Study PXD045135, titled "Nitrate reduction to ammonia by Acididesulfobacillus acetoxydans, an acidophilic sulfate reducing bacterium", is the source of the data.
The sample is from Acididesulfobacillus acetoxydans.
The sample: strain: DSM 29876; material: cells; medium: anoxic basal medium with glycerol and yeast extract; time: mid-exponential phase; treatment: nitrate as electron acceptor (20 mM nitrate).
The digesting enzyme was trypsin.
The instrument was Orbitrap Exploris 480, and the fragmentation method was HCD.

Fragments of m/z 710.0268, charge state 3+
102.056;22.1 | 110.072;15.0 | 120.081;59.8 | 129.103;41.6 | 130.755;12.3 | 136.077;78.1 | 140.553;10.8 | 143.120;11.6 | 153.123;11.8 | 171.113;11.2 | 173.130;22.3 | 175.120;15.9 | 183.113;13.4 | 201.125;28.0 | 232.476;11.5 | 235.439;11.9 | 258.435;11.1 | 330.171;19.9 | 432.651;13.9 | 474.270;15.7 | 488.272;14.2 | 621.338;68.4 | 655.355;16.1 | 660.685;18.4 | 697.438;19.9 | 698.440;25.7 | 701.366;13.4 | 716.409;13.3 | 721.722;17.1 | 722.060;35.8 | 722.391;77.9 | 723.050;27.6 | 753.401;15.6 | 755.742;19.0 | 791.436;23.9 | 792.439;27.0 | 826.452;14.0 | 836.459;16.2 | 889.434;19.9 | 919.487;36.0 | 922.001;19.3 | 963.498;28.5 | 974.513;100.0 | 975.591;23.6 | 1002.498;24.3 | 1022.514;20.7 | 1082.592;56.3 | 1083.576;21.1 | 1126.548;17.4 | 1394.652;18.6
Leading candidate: VSVFDHGFLYGDGIFEGIR - 90%
Modifications: none
Monoisotopic mass: 2127.0425 Da
Mass error: +7.5 ppm
Intensity explained: 40%
Bonds covered: 8 of 18
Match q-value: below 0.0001
Protein match: Branched-chain-amino-acid aminotransferase (ilvE, A0A8S0WG78)
Protein's organism: Acididesulfobacillus acetoxydans
Precursor neutral mass: 2127.059 Da
Ion assignments:
* 175.120 = y1 +R
* 474.270 = y4 +EGI
* 621.338 = y5 +F
* 791.436 = y7 +GI
* 963.498 = y9 +GD
* 1126.548 = y10 +Y
* 889.434 = b8
* 1002.498 = b9 +L
* 1394.652 = b13
* 716.409 = y6-H2O
* 974.513 = a9
* 102.056 = imm. E
* 110.072 = imm. H
* 120.081 = imm. F
* 136.077 = imm. Y